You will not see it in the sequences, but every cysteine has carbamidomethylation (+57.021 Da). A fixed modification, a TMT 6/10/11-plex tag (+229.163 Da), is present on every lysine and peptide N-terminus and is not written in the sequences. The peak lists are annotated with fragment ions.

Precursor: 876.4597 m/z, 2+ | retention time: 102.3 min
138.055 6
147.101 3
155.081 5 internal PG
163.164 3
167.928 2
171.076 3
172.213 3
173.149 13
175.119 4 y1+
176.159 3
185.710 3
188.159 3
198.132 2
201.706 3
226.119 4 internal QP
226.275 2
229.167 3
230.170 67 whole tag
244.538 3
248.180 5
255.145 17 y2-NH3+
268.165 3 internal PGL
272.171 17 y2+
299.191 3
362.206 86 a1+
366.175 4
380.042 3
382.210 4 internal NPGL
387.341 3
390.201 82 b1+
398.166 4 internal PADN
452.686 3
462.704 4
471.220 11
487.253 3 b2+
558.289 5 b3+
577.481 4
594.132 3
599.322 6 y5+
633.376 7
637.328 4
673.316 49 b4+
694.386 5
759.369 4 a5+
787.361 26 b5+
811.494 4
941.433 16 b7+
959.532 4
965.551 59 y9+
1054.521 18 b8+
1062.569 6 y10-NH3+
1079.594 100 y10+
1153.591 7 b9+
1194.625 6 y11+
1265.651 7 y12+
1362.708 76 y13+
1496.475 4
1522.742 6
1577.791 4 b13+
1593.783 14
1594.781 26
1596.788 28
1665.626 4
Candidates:
1. CPADNPGLVQAQPR (high)
Modifications: only the fixed ones
Explained intensity: 77%
Bonds covered: 10 of 13
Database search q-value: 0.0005
Protein match: Tensin-3 (TNS3, Q68CZ2)
Taxon: Homo sapiens
Precursor neutral mass: 1750.905 Da

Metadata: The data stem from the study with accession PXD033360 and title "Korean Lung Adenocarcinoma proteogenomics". The biological material was derived from Homo sapiens. Conditions of this sample: material: lung tissue; clinical group: never-smoker lung adenocarcinoma without EGFR or ALK alteration; extract: tryptic peptides, high-pH reversed-phase fraction, global proteome; fraction: 2. Proteolytic enzyme: trypsin. The fragmentation method was HCD, and the measurements were made on Q Exactive.